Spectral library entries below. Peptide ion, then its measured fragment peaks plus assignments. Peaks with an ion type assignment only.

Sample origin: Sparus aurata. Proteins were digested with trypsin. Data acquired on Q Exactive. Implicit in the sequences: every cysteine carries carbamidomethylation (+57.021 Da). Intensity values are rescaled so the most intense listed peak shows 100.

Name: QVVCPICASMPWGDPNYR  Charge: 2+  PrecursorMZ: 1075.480
159.0904	5	imm(W)
175.1179	9	y1
185.0908	14	DP-CO internal
200.1383	17	a2
210.1226	5	b2-H2O
212.1024	5	PN internal
213.0856	5	DP internal
228.1331	30	b2
309.1907	7	b3-H2O
310.1755	5	b3-NH3
327.1282	5	DPN internal
327.2010	16	b3
338.1802	4	y2
371.1728	16	CPI internal
450.1439	5	CASM internal
459.2335	4	a4
470.2045	6	b4-NH3
487.2306	8	b4
531.2051	5	CPIC internal
549.2749	100	y4
664.2991	4	y5
679.3533	4	b6-H2O
721.3228	7	y6
912.3847	7	y15^2
1004.4509	47	y8
1015.4647	5	b9
1135.4921	11	y9
1222.5231	15	y10
1293.5625	11	y11
1453.5874	19	y12
1584.6646	6	b14-NH3
1663.7251	29	y14
1664.7274	38	y14 M+1
1823.7572	11	y15
1824.7498	16	y15 M+1
Est. probability: 0.99

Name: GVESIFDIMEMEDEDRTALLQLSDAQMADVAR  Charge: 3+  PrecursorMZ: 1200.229
266.1484	5	y5^2
286.1375	13	b3
345.2230	34	y3
355.1598	26	b4-H2O
373.1696	17	b4
376.1846	6	IFD internal
458.2593	9	a5
460.2501	5	y4
468.2444	13	b5-H2O
486.2561	6	b5
531.2867	5	y5
615.3127	8	b6-H2O
662.3267	10	y6
748.3449	5	b7
790.3851	8	y7
861.4228	52	b8
929.9901	16	y17^2
976.4470	14	y9
987.5043	8	y18^2
988.0026	12	y18^2 M+1
1052.0223	15	y19^2
1063.4774	38	y10
1109.5360	13	y20^2
1165.0607	5	y21-H2O^2
1174.0576	11	y21^2
1174.5663	18	y21^2 M+1
1176.5637	33	y11
1239.5762	19	y22^2
1287.5983	6	y12-NH3
1295.5975	9	y23-NH3^2
1304.0984	17	y23^2
1304.6099	42	y12
1369.6213	44	b24^2
1417.7067	14	y13
1426.1660	17	y25^2
1483.6786	25	y26^2
1534.6982	5	b27^2
1548.6981	7	y27-NH3^2
1557.2072	45	y27^2
1557.7101	100	y27^2 M+1
1613.7461	11	y28^2
1657.2717	8	y29^2
1657.7682	21	y29^2 M+1
1713.2833	5	y30-NH3^2
Est. probability: 0.99

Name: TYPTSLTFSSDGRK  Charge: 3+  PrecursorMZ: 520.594
112.0866	7	imm(R-NH3)
120.0803	49	imm(F)
129.1016	63	y1-H2O
130.0856	30	y1-NH3
136.0749	67	imm(Y)
147.1119	46	y1
237.1219	100	a2
265.1168	11	b2
268.1273	16	PTS-H2O internal
286.1375	11	PTS internal
360.2334	13	y3
562.2922	8	y5
648.3273	24	y12^2
649.3249	25	y6
796.3898	15	y7
897.4390	21	y8
1097.5530	14	y10
Est. probability: 0.99

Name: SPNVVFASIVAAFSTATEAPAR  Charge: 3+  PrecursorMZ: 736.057
157.0965	6	a2
169.0964	9	AP internal
171.0758	7	ST-H2O internal
171.1120	11	VA internal
173.0915	4	TA internal
173.1275	5	SI-CO internal
175.1182	27	y1
185.0913	10	b2
186.1229	8	NV-CO internal
189.0862	5	ST internal
191.1170	7	FA-CO internal
201.1226	7	SI internal
212.1019	10	PN internal
214.1175	6	NV internal
217.0961	9	FS-H2O internal
219.1119	7	FA internal
229.1282	4	y2-NH3
231.0965	4	TE internal
235.1067	5	FS internal
242.1487	6	VAA internal
288.1328	8	FAS-H2O internal
299.1336	14	b3
306.1435	5	FAS internal
311.1698	16	PNV internal
326.1809	25	y3-NH3
343.2074	46	y3
370.2069	15	a4
397.2175	8	y4-NH3
398.2014	34	b4
399.7070	8	y8-H2O^2
410.2379	8	PNVV internal
414.2440	72	y4
469.2745	7	a5
497.2695	27	b5
557.3057	4	PNVVF internal
626.3249	6	b6-H2O
628.3442	6	PNVVFA internal
644.3335	100	b6
697.3616	12	b7-H2O
715.3705	84	b7
784.3944	34	b8-H2O
798.4052	9	y8-H2O
802.4052	29	b8
816.4168	62	y8
885.4352	13	y9-H2O
897.4786	51	b9-H2O
903.4487	87	y9
915.4891	32	b9
1032.5066	10	y10-H2O
1050.5166	52	y10
1067.5841	4	b11-H2O
1085.5918	6	b11
1103.5422	7	y11-H2O
1121.5532	25	y11
1138.6215	4	b12-H2O
1156.6279	8	b12
1174.5787	6	y12-H2O
1192.5903	22	y12
1291.6562	5	y13
Est. probability: 0.99